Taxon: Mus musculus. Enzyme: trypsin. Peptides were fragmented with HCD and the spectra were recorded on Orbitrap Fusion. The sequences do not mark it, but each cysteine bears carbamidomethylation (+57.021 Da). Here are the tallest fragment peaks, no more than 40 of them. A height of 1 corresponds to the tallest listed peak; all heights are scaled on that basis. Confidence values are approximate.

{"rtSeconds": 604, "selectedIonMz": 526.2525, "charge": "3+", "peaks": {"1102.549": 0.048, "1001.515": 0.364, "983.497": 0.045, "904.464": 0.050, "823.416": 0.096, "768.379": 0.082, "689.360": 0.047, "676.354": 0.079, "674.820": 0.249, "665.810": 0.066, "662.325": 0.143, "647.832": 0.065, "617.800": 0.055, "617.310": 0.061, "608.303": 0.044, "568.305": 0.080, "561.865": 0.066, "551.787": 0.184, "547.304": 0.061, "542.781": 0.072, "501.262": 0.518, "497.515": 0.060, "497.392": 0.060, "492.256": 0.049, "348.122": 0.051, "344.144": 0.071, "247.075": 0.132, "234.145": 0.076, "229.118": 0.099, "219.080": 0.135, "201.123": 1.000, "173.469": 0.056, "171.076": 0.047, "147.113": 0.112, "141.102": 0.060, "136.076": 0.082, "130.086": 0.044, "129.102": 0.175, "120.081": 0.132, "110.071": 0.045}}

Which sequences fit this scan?
DIDMTPK[GG]HSGFSK
Confidence: 0.99

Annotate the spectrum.
imm(H) = 110.071 | imm(F) = 120.081 | y1-H2O = 129.102 | y1-NH3 = 130.086 | y1 = 147.113 | a2 = 201.123 | int. DM-CO = 219.080 | b2 = 229.118 | y2 = 234.145 | int. DM = 247.075 | b3 = 344.144 | int. DMT = 348.122 | y8-H2O^2 = 492.256 | y8^2 = 501.262 | y9-H2O^2 = 542.781 | y9^2 = 551.787 | y10-H2O^2 = 608.303 | y10^2 = 617.310 | y6 = 662.325 | y11-H2O^2 = 665.810 | y11^2 = 674.820 | int. PK[GG]HSGF = 768.379 | y7 = 904.464 | y8-H2O = 983.497 | y8 = 1001.515